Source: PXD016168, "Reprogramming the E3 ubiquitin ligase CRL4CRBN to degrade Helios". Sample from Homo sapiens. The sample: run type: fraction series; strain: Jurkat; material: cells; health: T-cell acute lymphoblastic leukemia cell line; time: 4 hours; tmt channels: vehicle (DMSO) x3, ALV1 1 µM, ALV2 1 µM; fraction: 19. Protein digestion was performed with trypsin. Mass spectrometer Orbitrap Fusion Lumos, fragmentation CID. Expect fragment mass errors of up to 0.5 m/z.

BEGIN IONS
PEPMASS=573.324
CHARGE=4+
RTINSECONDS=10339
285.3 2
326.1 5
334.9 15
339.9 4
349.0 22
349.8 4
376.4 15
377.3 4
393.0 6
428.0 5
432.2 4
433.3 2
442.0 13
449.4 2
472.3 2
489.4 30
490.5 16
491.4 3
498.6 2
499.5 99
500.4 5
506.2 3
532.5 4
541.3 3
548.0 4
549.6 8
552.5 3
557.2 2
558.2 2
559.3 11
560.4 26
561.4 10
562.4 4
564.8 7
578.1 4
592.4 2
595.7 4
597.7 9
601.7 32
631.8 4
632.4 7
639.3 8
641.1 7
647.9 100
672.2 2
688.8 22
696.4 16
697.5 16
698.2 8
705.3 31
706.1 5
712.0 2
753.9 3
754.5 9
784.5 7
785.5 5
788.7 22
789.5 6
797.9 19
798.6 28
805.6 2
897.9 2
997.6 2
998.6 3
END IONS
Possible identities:
#1 (+229.16)-QNSHWDPVSLISHALK(+229.16) (secure, 99%)
PTMs: a TMT 6/10/11-plex tag on the N-terminus and a TMT 6/10/11-plex tag on K16
Elemental formula: C98[13C]8H166N26[15N]2O28
Share of listed intensity explained: 65%
Bond coverage: 10 of 15
Source protein: Mitochondrial fission regulator 2 (MTFR2, Q6P444)
Peak assignments: 376.4 y1; 489.4 y2; 560.4 y3; 784.5 y5; 549.6 y8²⁺; 647.9 y10²⁺; 705.3 y11²⁺; 472.3 b2; 559.3 b3; 696.4 b4; 349.0 b4²⁺; 442.0 b5²⁺; 997.6 b6; 499.5 b6²⁺; 597.7 b8²⁺; 601.7 b14³⁺; 541.3 b3-H2O; 697.5 y4 or b10²⁺; 797.9 y12²⁺ or b12²⁺; 377.3 y1+i; 561.4 y3+i